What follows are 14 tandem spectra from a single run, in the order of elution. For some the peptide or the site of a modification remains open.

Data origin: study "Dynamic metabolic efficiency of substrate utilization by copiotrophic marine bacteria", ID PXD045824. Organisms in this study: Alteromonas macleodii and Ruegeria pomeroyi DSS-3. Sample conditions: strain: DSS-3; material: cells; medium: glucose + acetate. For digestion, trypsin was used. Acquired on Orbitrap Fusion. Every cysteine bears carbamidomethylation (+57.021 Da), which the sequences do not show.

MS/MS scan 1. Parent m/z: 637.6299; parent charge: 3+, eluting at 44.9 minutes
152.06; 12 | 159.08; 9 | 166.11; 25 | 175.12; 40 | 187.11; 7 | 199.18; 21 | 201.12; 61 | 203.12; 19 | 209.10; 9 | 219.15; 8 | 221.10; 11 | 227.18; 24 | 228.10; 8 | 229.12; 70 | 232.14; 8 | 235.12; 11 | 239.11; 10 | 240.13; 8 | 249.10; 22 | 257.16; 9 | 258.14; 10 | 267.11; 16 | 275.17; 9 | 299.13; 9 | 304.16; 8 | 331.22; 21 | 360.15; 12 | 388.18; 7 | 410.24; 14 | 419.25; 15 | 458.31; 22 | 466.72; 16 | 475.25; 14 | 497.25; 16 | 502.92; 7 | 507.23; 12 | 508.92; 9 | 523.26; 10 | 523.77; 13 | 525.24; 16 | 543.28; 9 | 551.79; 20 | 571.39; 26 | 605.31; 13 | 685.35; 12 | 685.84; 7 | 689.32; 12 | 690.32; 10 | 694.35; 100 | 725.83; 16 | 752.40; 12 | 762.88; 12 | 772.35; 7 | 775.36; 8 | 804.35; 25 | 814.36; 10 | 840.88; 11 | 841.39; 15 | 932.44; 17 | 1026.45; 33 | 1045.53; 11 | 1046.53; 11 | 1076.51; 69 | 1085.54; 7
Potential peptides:
  VEMVSVTHPDHSDAEQK at M+2, fairly high
Assignments: 201.12 [a2], 229.12 [b2], 257.16 [y2-H2O], 258.14 [y2-NH3], 275.17 [y2], 360.15 [b3], 475.25 [y4], 725.83 [y13²⁺], 775.36 [y14²⁺], 814.36 [y7], 840.88 [y15²⁺], 841.39 [y15²⁺ M+1], 1026.45 [y9]

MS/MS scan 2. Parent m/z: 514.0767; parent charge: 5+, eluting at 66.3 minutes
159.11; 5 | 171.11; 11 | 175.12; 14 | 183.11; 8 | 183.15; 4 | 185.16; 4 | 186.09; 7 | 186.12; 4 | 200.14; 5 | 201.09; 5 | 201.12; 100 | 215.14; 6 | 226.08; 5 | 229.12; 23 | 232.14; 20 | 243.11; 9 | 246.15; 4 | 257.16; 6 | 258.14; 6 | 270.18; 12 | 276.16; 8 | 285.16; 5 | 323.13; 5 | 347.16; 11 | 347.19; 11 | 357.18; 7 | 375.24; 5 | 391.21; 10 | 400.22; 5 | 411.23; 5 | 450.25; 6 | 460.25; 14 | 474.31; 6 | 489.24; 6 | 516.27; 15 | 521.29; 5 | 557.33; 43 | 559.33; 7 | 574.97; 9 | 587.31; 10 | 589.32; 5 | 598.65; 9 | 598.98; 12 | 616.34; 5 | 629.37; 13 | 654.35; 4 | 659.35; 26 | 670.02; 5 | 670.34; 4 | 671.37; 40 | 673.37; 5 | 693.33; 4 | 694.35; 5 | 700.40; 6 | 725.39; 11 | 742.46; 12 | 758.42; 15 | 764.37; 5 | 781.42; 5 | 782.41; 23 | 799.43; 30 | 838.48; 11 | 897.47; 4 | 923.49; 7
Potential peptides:
  AAAKPLKELGEHPEHGGAVNVLDGR at M+1, fairly high
Assignments: 175.12 [y1], 186.12 [a3], 232.14 [y2], 347.16 [y3], 460.25 [y4], 559.33 [y5], 574.97 [b17³⁺], 598.65 [b18³⁺], 598.98 [b18³⁺ M+1], 673.37 [y6], 897.47 [b18²⁺]

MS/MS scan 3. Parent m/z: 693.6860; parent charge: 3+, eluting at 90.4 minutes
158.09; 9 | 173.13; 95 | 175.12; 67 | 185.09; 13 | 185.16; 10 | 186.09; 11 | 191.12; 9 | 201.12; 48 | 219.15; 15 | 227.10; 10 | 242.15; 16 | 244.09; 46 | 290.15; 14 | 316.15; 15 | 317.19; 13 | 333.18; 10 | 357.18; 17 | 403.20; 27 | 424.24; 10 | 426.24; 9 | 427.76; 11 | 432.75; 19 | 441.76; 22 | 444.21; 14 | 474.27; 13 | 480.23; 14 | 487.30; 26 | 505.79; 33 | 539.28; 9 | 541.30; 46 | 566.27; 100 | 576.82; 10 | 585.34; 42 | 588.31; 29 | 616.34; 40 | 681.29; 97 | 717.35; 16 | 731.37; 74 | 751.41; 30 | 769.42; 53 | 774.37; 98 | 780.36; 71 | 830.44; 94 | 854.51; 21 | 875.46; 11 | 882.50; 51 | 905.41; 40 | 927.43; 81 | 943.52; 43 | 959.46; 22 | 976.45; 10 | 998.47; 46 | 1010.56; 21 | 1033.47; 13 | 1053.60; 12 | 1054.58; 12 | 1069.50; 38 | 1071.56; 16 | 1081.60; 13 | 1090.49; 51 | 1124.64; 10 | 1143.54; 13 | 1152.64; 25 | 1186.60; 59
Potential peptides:
  DNKKFEILGGAMGENALDR at M+1, high
Assignments: 158.09 [y1-NH3], 175.12 [y1], 290.15 [y2], 444.21 [y8-H2O²⁺], 474.27 [y4], 588.31 [y5], 717.35 [y6], 774.37 [y7], 875.46 [b7], 905.41 [y8], 976.45 [y9], 1033.47 [y10], 1090.49 [y11]
Looks chimeric with: VTRVEPSLQAAFVDYGGNR/3 at m/z 693.69, with 201.12 [b2], 566.27 [y5], 585.34 [b5], 681.29 [y6], 769.42 [b7], 780.36 [y7], 882.50 [b8], 927.43 [y8], 998.47 [y9], 1010.56 [b9], 1069.50 [y10], 1081.60 [b10], 1152.64 [b11]

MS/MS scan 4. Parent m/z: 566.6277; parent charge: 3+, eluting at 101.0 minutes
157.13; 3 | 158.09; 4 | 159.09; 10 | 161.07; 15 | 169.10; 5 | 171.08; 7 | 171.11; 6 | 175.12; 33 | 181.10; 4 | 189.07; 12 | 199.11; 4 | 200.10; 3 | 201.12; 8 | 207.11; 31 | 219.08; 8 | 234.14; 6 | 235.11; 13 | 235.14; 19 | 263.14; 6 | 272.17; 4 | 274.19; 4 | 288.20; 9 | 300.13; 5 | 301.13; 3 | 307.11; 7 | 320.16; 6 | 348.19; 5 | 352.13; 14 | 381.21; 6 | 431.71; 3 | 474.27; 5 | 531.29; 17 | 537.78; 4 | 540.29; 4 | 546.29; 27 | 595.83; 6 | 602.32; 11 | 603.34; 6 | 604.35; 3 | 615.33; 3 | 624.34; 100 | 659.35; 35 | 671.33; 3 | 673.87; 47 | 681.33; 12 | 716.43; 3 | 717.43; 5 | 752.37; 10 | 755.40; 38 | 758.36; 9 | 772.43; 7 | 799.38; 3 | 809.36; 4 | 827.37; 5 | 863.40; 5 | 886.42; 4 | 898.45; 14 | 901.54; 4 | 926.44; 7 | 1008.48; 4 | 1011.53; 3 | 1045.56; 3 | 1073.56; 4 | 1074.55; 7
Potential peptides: none found

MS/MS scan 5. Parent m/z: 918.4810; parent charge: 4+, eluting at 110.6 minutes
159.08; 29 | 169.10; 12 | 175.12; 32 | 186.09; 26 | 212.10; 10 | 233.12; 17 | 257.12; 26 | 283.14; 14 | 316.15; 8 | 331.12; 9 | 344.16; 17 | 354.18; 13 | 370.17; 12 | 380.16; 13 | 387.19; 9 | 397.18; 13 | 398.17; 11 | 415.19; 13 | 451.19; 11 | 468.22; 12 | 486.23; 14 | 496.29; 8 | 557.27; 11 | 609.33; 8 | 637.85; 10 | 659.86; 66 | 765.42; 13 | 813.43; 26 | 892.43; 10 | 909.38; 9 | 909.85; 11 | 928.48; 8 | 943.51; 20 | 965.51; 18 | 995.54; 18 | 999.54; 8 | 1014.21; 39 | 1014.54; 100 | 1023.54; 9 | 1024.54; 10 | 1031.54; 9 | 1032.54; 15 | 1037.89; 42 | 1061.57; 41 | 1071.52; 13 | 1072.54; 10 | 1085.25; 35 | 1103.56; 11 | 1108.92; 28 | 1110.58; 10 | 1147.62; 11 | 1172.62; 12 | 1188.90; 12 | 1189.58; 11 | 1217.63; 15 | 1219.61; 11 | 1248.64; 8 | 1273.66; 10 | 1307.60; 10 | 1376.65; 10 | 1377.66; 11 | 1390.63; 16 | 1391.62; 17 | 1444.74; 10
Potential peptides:
  SAGQAAAAGGVTTIITRPDTNPAIDTPEALEFVTRR at M+3, fairly high
Assignments: 159.08 [b2], 169.10 [PA internal], 175.12 [y1], 186.09 [GQ internal], 212.10 [NP internal], 257.12 [AGQ internal], 283.14 [NPA internal], 331.12 [DTN internal], 344.16 [b4], 397.18 [b5-H2O], 398.17 [b5-NH3], 415.19 [b5], 468.22 [b6-H2O], 486.23 [b6], 496.29 [y8²⁺], 557.27 [b7], 609.33 [y10²⁺], 659.86 [y11²⁺], 965.51 [y17²⁺], 1014.21 [y28³⁺], 1014.54 [y28³⁺ M+1], 1037.89 [y29³⁺], 1085.25 [y31³⁺], 1108.92 [y32³⁺], 1217.63 [b26-NH3²⁺]

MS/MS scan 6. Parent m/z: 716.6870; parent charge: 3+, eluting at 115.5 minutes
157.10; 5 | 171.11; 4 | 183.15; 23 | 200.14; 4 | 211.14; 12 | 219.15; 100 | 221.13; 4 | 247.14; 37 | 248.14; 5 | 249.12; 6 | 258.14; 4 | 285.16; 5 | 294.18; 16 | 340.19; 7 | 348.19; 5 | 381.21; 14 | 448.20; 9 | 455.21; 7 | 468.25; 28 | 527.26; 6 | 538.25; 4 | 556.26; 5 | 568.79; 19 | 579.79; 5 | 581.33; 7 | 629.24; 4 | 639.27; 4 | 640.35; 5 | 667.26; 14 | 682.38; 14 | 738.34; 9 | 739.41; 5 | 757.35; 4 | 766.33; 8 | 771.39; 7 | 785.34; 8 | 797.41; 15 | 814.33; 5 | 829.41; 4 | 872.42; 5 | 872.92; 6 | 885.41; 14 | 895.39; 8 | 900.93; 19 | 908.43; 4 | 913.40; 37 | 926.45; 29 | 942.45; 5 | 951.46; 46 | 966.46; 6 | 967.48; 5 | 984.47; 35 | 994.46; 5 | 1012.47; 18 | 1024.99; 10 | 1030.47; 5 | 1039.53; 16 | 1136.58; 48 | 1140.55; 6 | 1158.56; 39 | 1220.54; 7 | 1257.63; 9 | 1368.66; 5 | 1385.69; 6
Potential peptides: unknown

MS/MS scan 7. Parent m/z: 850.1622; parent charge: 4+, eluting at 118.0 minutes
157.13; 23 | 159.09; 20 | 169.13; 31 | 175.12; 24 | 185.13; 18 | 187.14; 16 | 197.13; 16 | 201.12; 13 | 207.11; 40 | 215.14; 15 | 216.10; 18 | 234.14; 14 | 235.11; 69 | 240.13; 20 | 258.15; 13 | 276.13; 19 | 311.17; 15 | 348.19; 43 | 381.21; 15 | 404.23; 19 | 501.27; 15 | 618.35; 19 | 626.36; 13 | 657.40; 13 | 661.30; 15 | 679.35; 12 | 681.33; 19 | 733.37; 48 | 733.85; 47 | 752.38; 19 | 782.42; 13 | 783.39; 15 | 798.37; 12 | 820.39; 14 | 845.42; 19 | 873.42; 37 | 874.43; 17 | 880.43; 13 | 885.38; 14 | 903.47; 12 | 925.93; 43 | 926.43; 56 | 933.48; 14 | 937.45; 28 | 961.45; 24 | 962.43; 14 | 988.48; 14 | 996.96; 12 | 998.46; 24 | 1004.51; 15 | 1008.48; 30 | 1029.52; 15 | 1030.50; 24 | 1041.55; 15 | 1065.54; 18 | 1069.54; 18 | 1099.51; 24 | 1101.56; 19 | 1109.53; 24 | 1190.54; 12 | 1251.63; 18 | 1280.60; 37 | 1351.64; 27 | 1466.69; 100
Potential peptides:
  GKLNCGVTTGLVGFAAPDSN(+0.98)GEWKGFDVALCR, medium
  GKLNCGVTTGLVGFAAPDSNGEWKGFDVALCR at M+1, very low
A deamidated peptide is hard to tell from a heavier isotope of the unmodified one.
Assignments under the best match: 159.09 [Imm-W], 175.12 [y1], 240.13 [AAP internal], 258.15 [GVT internal], 276.13 [GFA internal], 618.35 [y5], 733.37 [y6], 820.39 [y14²⁺], 880.43 [y7], 926.43 [y16²⁺], 937.45 [y8], 988.48 [b10], 1065.54 [y9], 1099.51 [y20²⁺], 1101.56 [b11], 1251.63 [y10], 1466.69 [b29-H2O²⁺]

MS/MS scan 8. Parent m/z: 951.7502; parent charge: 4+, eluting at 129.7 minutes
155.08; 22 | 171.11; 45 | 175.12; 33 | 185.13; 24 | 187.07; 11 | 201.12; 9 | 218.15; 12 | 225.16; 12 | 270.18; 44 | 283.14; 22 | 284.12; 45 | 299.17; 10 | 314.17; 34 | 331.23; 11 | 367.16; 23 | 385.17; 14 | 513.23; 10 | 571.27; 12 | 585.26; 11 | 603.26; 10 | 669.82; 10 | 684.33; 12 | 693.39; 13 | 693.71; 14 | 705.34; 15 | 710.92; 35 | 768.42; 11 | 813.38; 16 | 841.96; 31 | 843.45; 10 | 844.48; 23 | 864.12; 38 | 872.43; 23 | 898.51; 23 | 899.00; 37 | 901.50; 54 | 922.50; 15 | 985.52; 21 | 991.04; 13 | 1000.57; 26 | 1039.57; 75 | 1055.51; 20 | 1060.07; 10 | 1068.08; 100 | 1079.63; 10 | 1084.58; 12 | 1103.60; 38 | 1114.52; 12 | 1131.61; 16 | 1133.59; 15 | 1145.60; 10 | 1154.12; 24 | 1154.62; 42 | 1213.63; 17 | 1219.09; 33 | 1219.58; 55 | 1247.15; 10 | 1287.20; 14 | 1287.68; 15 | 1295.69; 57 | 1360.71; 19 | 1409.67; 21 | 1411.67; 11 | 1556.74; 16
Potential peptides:
  VAVLSTGDELVEPGETAGPGQIFDANRPMLLSLIHR at M+1, high
Assignments: 155.08 [PG internal], 171.11 [b2], 175.12 [y1], 187.07 [GE internal], 201.12 [LS internal], 270.18 [b3], 283.14 [PGQ internal], 284.12 [EPG internal], 299.17 [GQI internal], 385.17 [PGET internal], 513.23 [PGETAG internal], 693.39 [y18³⁺], 710.92 [y12²⁺], 768.42 [y13²⁺], 841.96 [y14²⁺], 864.12 [y24³⁺], 872.43 [b9], 898.51 [y15²⁺], 899.00 [y15²⁺ M+1], 985.52 [b10], 991.04 [y17²⁺], 1039.57 [y18²⁺], 1068.08 [y19²⁺], 1079.63 [y9], 1084.58 [b11], 1103.60 [y20²⁺], 1145.60 [y21-NH3²⁺], 1154.12 [y21²⁺], 1154.62 [y21²⁺ M+1], 1213.63 [b12], 1247.15 [y23²⁺], 1295.69 [y24²⁺]

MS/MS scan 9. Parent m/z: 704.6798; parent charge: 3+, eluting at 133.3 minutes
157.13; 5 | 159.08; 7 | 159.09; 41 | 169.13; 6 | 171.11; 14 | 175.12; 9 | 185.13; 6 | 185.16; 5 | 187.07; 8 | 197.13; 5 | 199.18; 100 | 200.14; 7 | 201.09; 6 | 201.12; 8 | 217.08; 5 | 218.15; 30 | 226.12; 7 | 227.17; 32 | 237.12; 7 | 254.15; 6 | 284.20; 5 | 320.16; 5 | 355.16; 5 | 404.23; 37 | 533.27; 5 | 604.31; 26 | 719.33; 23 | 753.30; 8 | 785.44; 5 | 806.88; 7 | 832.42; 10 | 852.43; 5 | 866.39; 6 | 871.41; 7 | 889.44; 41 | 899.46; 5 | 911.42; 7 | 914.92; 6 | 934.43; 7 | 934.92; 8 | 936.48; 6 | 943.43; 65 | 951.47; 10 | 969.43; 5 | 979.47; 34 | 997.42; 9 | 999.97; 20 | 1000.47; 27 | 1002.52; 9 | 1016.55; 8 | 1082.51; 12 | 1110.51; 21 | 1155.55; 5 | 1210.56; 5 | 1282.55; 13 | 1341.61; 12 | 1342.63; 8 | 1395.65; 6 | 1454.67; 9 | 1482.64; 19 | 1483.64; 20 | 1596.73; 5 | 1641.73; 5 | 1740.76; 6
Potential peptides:
  ILGSEGTLGEMLGLDAEWAK and a sodium ion in place of a proton (+21.982 Da), position not fixed by the fragments, fairly high
Assignments: 159.08 [GT internal], 159.09 [Imm-W], 171.11 [LG internal], 187.07 [EG internal], 199.18 [a2], 200.14 [y2-H2O], 201.09 [AE internal], 201.12 [y2-NH3], 217.08 [SE internal], 218.15 [y2], 227.17 [b2], 284.20 [b3], 404.23 [y3], 533.27 [y4], 604.31 [y5], 719.33 [y6], 806.88 [y15²⁺], 832.42 [y7], 871.41 [y16²⁺], 889.44 [y8], 914.92 [y17²⁺], 934.43 [y18-H2O²⁺], 934.92 [y18-NH3²⁺], 943.43 [y18²⁺], 979.47 [b10], 999.97 [y19²⁺], 1000.47 [y19²⁺ M+1], 1002.52 [y9], 1082.51 [a11], 1110.51 [b11], 1341.61 [y12]

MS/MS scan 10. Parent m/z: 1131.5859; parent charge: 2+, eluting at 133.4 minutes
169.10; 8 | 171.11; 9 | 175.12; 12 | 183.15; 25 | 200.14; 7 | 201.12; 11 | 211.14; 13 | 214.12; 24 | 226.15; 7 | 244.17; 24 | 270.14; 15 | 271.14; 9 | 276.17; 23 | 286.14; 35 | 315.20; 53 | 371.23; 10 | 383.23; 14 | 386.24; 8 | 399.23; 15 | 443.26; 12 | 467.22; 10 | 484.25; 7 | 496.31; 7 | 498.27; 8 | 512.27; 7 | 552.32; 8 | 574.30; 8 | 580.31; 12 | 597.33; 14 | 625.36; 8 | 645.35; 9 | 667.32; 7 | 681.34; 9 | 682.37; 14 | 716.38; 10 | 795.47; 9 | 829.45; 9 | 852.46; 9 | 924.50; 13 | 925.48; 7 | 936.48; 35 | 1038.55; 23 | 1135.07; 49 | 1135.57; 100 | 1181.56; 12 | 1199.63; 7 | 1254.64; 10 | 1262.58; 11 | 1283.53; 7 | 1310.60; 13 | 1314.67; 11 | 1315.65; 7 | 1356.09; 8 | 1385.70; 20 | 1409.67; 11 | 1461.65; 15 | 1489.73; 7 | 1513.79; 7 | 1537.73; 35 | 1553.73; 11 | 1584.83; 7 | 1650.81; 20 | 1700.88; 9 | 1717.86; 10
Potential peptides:
  AVDLYDAKADAEAVLAAMGAPAK at M+1, fairly high
Assignments: 171.11 [b2], 200.14 [y2-H2O], 201.12 [y2-NH3], 286.14 [b3], 315.20 [y3], 371.23 [a4], 386.24 [y4], 399.23 [b4], 443.26 [y5], 574.30 [y6], 645.35 [y7], 667.32 [b13²⁺], 716.38 [y8], 829.45 [y9], 1199.63 [y13], 1262.58 [b12], 1314.67 [y14], 1385.70 [y15], 1513.79 [y16], 1584.83 [y17]

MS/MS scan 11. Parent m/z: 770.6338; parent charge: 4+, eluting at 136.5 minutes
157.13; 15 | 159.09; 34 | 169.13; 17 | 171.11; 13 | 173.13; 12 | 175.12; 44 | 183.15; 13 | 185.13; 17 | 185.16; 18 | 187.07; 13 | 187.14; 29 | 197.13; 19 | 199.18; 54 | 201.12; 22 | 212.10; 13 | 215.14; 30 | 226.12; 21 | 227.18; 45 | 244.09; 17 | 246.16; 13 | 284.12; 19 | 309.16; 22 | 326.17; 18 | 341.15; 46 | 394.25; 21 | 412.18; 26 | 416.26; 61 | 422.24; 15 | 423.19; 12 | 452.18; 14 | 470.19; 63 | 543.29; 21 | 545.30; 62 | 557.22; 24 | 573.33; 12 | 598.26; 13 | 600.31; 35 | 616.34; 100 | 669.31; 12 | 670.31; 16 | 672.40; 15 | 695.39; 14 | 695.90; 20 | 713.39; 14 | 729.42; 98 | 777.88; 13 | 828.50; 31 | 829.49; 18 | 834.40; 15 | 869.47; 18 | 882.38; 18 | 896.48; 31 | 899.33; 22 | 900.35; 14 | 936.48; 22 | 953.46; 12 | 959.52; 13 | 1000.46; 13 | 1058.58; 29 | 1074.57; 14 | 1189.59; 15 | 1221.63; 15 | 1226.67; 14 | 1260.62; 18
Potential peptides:
  LIISPADADPVEPQDAWADDMVLAEGLAR at M+1, fairly high
  LIVSPAEADPVEPQDAWADDMVLAEGLAR at M+1, very low
More than one sequence is compatible with the scan.
Assignments under the best match: 157.13 [LA-CO internal], 159.09 [Imm-W], 169.13 [PV-CO internal], 171.11 [GL internal], 173.13 [IS-CO internal], 175.12 [y1], 185.13 [LA internal], 187.07 [AD internal], 197.13 [PV internal], 199.18 [a2], 201.12 [IS internal], 226.12 [PQ internal], 227.18 [b2], 244.09 [QD internal], 246.16 [y2], 284.12 [PAD internal], 326.17 [PVE internal], 341.15 [PQD internal], 412.18 [PQDA internal], 416.26 [y4], 470.19 [EPQD internal], 545.30 [y5], 598.26 [PQDAW internal], 616.34 [y6], 729.42 [y7], 828.50 [y8], 896.48 [b9], 959.52 [y9], 1074.57 [y10], 1189.59 [y11], 1221.63 [b12], 1260.62 [y12]

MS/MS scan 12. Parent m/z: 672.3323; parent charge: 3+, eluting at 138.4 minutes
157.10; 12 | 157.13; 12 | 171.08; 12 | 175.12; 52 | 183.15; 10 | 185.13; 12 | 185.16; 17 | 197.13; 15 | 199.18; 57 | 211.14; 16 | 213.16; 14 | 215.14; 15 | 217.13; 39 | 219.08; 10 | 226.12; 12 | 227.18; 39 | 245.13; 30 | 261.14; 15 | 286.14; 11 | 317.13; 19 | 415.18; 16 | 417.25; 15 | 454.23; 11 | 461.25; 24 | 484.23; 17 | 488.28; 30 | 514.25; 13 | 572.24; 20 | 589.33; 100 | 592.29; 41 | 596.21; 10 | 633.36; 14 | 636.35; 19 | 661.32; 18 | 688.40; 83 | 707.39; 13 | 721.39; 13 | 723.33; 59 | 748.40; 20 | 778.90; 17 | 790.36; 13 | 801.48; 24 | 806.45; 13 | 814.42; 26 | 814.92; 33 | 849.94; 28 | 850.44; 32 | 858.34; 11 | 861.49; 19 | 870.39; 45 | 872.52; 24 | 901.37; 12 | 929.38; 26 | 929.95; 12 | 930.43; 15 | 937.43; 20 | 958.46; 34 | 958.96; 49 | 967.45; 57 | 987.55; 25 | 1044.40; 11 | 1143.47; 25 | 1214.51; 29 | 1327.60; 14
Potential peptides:
  VGCAADVYAVDALVTAIER with a sodium ion in place of a proton (+21.982 Da) (unlocalised), fairly high
Assignments: 157.10 [b2], 175.12 [y1], 286.14 [AVD internal], 317.13 [b3], 417.25 [y3], 488.28 [y4], 589.33 [y5], 596.21 [b6], 688.40 [y6], 778.90 [y14²⁺], 801.48 [y7], 814.42 [y15²⁺], 814.92 [y15²⁺ M+1], 849.94 [y16²⁺], 850.44 [y16²⁺ M+1], 858.34 [b8], 872.52 [y8], 929.38 [b9], 929.95 [y17²⁺], 958.46 [y18²⁺], 958.96 [y18²⁺ M+1], 987.55 [y9], 1143.47 [b11], 1214.51 [b12], 1327.60 [b13]

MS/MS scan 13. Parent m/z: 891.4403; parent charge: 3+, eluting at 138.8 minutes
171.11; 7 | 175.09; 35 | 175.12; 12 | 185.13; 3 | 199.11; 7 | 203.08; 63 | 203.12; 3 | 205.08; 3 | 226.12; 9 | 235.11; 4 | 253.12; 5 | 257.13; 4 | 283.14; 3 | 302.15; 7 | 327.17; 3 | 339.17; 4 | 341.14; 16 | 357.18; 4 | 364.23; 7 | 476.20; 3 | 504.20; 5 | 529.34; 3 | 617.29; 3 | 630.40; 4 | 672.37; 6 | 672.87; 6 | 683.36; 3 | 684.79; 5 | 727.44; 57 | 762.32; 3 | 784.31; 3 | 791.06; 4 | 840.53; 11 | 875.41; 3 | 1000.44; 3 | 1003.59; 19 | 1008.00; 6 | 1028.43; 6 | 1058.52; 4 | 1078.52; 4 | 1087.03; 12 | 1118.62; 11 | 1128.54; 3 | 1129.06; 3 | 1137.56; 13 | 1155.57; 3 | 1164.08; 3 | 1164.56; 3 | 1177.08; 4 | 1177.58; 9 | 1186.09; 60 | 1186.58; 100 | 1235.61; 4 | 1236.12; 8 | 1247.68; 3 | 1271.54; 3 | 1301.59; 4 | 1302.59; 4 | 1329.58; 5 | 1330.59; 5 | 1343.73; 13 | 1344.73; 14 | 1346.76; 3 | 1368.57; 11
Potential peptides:
  AMVPTGTFEELMPQDYLPTQLLR plus a sodium ion in place of a proton (+21.982 Da), site not determined, fairly high
Assignments: 171.11 [PT-CO internal], 175.09 [a2], 175.12 [y1], 199.11 [PT internal], 203.08 [b2], 226.12 [PQ internal], 302.15 [b3], 327.17 [PTQ internal], 341.14 [PQD internal], 357.18 [PTGT internal], 364.23 [y6²⁺], 529.34 [y4], 617.29 [PQDYL internal], 630.40 [y5], 672.37 [y11²⁺], 672.87 [y11²⁺ M+1], 727.44 [y6], 791.06 [y20³⁺], 840.53 [y7], 1003.59 [y8], 1008.00 [y16²⁺], 1058.52 [y17²⁺], 1078.52 [y18-NH3²⁺], 1087.03 [y18²⁺], 1118.62 [y9], 1137.56 [y19²⁺], 1177.08 [y20-H2O²⁺], 1177.58 [y20-NH3²⁺], 1186.09 [y20²⁺], 1186.58 [y20²⁺ M+1], 1235.61 [y21²⁺], 1236.12 [y21²⁺ M+1], 1301.59 [a12], 1302.59 [a12 M+1], 1329.58 [b12], 1330.59 [b12 M+1], 1343.73 [y11], 1344.73 [y11 M+1]

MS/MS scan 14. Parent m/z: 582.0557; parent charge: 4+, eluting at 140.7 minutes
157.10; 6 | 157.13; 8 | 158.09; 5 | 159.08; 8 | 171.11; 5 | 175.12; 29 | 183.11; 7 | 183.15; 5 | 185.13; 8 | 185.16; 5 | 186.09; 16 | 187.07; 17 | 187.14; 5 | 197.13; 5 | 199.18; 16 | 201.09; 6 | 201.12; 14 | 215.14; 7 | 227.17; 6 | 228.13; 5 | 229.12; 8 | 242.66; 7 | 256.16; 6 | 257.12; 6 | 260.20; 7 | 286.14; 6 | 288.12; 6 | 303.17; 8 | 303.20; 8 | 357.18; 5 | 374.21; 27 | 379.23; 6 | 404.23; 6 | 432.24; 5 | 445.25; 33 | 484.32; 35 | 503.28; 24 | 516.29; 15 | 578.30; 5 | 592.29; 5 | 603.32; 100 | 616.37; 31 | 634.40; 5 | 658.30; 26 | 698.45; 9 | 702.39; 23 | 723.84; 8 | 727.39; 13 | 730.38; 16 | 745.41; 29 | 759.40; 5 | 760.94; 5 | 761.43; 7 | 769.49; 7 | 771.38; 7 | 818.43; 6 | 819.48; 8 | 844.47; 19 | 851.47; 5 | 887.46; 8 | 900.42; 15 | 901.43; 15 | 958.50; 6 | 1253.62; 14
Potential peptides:
  GVGETSICPPLAAIANAVSAAAGAR at M+1, high
Assignments: 157.10 [b2], 158.09 [y1-NH3], 175.12 [y1], 256.16 [LAA internal], 257.12 [ANA internal], 286.14 [VGE internal], 288.12 [GET internal], 303.17 [y3], 374.21 [y4], 379.23 [PPLA internal], 445.25 [y5], 516.29 [y6], 603.32 [y7], 702.39 [y8], 760.94 [y17²⁺], 887.46 [y10], 958.50 [y11], 1253.62 [b13]